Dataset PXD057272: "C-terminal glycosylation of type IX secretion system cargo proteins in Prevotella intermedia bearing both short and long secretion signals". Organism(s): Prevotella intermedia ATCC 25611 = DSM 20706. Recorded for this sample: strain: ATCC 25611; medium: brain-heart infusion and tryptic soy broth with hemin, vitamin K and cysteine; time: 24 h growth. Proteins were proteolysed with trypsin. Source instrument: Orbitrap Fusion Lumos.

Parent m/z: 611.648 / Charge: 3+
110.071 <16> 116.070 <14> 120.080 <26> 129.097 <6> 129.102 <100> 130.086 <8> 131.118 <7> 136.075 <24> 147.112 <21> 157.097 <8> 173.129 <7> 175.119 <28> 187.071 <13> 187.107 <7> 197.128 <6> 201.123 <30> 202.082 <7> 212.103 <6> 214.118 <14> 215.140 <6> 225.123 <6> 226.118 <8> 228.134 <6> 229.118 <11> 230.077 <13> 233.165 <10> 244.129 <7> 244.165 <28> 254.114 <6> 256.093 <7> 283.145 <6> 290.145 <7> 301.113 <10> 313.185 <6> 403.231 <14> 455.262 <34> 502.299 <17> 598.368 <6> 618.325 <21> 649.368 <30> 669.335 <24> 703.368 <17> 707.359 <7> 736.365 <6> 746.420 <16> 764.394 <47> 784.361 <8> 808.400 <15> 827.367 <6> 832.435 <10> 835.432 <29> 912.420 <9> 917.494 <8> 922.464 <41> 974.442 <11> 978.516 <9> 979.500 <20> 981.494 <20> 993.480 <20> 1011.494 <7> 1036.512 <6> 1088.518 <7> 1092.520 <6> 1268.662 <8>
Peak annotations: 129.102 = a2 | 455.262 = y4 | 244.165 = y2 | 120.080 = F immonium | 136.075 = Y immonium | 618.325 = y5 | 147.112 = y1 | 502.299 = internal IKYP | 703.368 = y11++ | 110.071 = H immonium | 746.420 = y6 | 974.442 = b8 | 130.086 = y1-NH3 | 1268.662 = y10 | 157.097 = b2 | 228.134 = y4++ | 827.367 = b7
Candidate: GVE[+14.0157]QHFDFIKYPNPK
Reliability: probable
Elemental formula: C87H125N21O23
Theoretical neutral mass: 1831.9257 Da
Precursor neutral mass: 1831.922 Da